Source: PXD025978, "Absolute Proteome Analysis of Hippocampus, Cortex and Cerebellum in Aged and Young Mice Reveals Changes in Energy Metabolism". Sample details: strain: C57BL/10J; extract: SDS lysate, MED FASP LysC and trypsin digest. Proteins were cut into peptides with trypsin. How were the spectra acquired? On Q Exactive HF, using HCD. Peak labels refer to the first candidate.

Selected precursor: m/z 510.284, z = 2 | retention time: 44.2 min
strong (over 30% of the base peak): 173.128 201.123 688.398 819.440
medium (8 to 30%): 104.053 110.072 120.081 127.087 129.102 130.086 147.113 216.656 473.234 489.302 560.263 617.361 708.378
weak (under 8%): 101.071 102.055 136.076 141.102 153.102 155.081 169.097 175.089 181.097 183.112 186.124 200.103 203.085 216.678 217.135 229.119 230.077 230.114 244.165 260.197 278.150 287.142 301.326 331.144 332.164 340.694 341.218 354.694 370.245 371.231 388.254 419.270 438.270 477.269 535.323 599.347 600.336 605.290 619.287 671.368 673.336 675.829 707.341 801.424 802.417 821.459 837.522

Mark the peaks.
y_1 = 147.113, y_2 = 260.197, y_3 = 388.254, y_4 = 489.302, y_5 = 617.361, y_6 = 688.398, y_7 = 819.440, b_2 = 201.123, b_3 = 332.164, y_1-H2O = 129.102, y_1-NH3 = 130.086, y_3-H2O = 370.245, y_3-NH3 = 371.231, y_5-H2O = 599.347, y_5-NH3 = 600.336, y_6-NH3 = 671.368, y_7-H2O = 801.424, y_7-NH3 = 802.417, b_2-H2O = 183.112, a_2 = 173.128, internal MA-CO = 175.089, internal AQ = 200.103, internal MA = 203.085, internal QT = 230.114, internal MAQ = 331.144, imm. Q = 101.071, imm. M = 104.053

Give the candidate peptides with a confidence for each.
SLMAQTQLK, probability 0.90

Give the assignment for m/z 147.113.
That's y_1 at m/z 147.113, in other words the last residue (K), charge 1+.

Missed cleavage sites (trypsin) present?
Zero.

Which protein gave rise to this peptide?
Heat shock protein 105 kDa (Hsph1, Q61699), residues 323 to 331.

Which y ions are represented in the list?
y1, y2, y3, y4, y5, y6 and y7.